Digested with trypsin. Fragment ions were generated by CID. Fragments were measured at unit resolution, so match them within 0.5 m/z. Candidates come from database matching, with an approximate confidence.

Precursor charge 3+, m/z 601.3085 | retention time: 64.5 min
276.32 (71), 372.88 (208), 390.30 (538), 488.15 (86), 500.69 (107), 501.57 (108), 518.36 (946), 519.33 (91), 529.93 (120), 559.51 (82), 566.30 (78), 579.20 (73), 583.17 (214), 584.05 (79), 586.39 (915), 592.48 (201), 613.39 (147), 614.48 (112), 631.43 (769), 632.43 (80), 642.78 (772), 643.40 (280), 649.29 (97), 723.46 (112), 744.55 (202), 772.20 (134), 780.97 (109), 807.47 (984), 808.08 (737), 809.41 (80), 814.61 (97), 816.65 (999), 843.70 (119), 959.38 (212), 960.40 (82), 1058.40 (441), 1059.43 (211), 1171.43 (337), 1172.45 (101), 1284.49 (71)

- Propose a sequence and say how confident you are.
  AVADMAEGDVVLLQNTR - almost certain, 99%

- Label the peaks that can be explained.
  y15(2+) 816.65
y15-18(2+) 807.47
y4 518.36
b12(2+) 586.39
b13(2+) 642.78
y5 631.43
y3 390.30
b11 1058.40
b12 1171.43
b10 959.38
b11 13C 1059.43
y6(2+) 372.88
y6 744.55
y5-18 or y11-18(2+) 613.39
y14-18(2+) 772.20
y7 843.70
y13(2+) 723.46
y14(2+) 780.97
b12 13C 1172.45
b16(2+) 814.61
y4 13C 519.33
b5 488.15
b6 559.51
b10 13C 960.40
y5 13C 632.43
y2 276.32
b13 1284.49